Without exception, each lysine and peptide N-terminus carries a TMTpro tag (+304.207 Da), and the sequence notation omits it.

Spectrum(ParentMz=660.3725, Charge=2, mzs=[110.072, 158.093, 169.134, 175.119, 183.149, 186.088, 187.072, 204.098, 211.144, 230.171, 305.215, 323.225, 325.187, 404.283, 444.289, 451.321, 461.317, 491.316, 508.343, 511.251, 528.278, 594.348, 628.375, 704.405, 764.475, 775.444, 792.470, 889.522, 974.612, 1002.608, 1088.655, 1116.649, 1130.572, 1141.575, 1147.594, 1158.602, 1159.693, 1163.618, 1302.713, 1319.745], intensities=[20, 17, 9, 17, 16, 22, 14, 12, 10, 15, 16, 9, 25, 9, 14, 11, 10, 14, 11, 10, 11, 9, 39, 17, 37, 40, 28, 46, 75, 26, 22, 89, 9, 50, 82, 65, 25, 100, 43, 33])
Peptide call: RPYAPINAN (0.99)
Elemental formula: C53[13C]7H95N15[15N]2O16 | Share of listed intensity explained: 48% | Source protein: Metastasis-associated protein MTA2 (MTA2, O94776) | Location: 481-489 | Organism: Homo sapiens | Precursor neutral mass: 1318.730 Da | Peptide ends: one end was not made by the enzyme
Ion assignments: 186.09 [y(2)-H2O], 187.07 [y(2)-NH3], 204.10 [y(2)], 305.22 [tag ion], 325.19 [PIN internal], 461.32 [b(1)], 511.25 [y(5)-NH3], 528.28 [y(5)], 594.35 [b(8)(2+)], 704.41 [b(3)-NH3], 764.48 [a(4)], 775.44 [b(4)-NH3], 792.47 [b(4)], 889.52 [b(5)], 974.61 [a(6)], 1002.61 [b(6)], 1088.66 [a(7)], 1116.65 [b(7)], 1319.75 [prec]

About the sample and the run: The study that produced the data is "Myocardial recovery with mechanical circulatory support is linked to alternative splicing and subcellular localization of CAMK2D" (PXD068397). Organism of origin: Homo sapiens. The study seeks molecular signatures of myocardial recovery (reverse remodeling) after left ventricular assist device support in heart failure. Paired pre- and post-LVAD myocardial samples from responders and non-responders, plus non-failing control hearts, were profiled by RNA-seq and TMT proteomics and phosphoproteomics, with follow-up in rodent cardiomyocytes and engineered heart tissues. Protein cleavage by trypsin. Instrument used: Q Exactive HF-X. Fragments with a clear isotope pattern were recalculated as singly charged ions.